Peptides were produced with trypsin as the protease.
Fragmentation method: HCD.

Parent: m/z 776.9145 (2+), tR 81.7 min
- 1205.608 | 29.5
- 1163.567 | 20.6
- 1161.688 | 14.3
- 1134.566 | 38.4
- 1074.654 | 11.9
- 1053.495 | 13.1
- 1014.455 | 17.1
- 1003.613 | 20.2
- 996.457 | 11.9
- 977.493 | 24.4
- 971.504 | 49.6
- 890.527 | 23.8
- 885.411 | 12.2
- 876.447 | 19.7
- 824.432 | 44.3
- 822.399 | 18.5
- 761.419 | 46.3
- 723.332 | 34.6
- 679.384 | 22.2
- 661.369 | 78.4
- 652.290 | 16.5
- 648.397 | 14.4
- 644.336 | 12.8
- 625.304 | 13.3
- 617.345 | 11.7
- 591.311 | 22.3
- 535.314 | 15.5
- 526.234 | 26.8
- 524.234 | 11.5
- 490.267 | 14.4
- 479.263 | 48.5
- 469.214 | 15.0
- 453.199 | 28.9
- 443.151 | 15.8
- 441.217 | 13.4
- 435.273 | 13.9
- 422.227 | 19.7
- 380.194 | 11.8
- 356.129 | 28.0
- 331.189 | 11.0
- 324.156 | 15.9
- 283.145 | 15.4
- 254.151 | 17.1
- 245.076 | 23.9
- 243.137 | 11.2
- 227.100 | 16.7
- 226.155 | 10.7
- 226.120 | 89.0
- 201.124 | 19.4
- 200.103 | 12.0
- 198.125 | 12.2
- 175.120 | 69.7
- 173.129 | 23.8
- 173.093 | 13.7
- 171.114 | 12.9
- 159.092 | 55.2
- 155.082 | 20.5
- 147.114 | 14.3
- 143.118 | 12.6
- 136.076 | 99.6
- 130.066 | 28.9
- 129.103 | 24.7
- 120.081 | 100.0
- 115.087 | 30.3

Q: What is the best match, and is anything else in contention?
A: EDFSALELLLSSTK
Estimated probability: 90%

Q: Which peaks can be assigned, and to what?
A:
147.114  y1
422.227  y4
535.314  y5
648.397  y6
890.527  y8
1003.613  y9
1074.654  y10
1161.688  y11
245.076  b2
129.103  y1-H2O
120.081  imm(F)

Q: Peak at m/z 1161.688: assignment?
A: For m/z 1161.688, the assignment is y11: the last 11 residues (SALELLLSSTK), charge 1+.